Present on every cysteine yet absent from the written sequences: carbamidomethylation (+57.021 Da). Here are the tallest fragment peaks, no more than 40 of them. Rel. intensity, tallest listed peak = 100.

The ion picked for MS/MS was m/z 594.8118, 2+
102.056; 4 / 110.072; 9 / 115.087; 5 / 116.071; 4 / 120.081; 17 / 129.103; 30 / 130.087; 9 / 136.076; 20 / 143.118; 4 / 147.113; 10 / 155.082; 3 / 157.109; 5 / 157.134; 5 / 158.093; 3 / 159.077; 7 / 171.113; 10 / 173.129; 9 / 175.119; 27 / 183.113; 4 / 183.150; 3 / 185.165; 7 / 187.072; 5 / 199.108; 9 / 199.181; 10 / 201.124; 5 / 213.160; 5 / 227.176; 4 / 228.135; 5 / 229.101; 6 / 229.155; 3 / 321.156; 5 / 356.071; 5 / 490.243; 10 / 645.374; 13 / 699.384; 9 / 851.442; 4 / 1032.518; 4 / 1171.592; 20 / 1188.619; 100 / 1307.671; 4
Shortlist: {"RFADFTIYR": 0.99}
Molecular formula: C56H81N15O14
Monoisotopic mass: 1187.6087 Da
Error: +0.3 ppm
Bond coverage: 4 of 8
Observed mass: 1187.609 Da
Order not fixed by the main ion series: F2-D4, F5-I7
Fragment annotation:
y1+: 175.119
y5+: 699.384
y8+: 1032.518
b4+: 490.243
b7+: 851.442
y1-H2O+: 157.109
y1-NH3+: 158.093
y2-NH3+: 321.156
precursor+: 1188.619
imm(F): 120.081
imm(Y): 136.076

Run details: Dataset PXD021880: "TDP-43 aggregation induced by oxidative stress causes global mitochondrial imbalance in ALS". Biological source: Mus musculus. The digest was prepared with trypsin. The data come from Q Exactive HF. The software merged each recognised isotope cluster into one peak at charge 1.